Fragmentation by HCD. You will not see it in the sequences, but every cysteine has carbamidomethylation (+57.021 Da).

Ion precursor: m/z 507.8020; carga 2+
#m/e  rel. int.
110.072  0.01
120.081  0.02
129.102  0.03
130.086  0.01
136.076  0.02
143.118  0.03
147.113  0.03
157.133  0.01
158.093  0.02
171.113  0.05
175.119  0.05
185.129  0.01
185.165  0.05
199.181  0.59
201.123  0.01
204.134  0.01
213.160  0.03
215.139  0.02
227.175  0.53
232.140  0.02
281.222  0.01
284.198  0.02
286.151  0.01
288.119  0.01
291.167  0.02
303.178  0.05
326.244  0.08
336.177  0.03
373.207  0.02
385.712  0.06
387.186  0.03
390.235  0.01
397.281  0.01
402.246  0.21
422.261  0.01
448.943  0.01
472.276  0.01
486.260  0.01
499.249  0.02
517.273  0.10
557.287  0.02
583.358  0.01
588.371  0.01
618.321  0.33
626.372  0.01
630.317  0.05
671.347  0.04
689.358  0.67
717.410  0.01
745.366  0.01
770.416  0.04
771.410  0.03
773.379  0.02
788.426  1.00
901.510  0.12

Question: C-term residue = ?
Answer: The residue is arginine (R).

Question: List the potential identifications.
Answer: ILVATDVAGR
Match confidence: near certain

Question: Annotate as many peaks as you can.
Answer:
y1 +R 175.12
y2 +G 232.14
y3 +A 303.18
y4 +V 402.25
y5 +D 517.27
y6 +T 618.32
y7 +A 689.36
y8 +V 788.43
y9 +L 901.51
b2 +IL 227.18
b3 +V 326.24
b4 +A 397.28
y1-NH3 158.09
y3-NH3 286.15
y7-H2O 671.35
y7-H2O²⁺ 336.18
y8-H2O 770.42
y8-H2O²⁺ 385.71
a2 199.18
int. VA-CO 143.12
int. VA 171.11
int. LV-CO 185.17
int. LV 213.16
int. LVA 284.20
int. ATD 288.12
int. VATD 387.19

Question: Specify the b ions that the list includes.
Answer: b2, b3 and b4.

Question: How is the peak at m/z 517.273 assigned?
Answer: m/z 517.273, ion y5, the last 5 residues (DVAGR), charge 1+.

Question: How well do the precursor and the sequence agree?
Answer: The computed m/z is 507.8007; the error is therefore +2.5 ppm.

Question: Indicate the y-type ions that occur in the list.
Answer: y1, y2, y3, y4, y5, y6, y7, y8 and y9.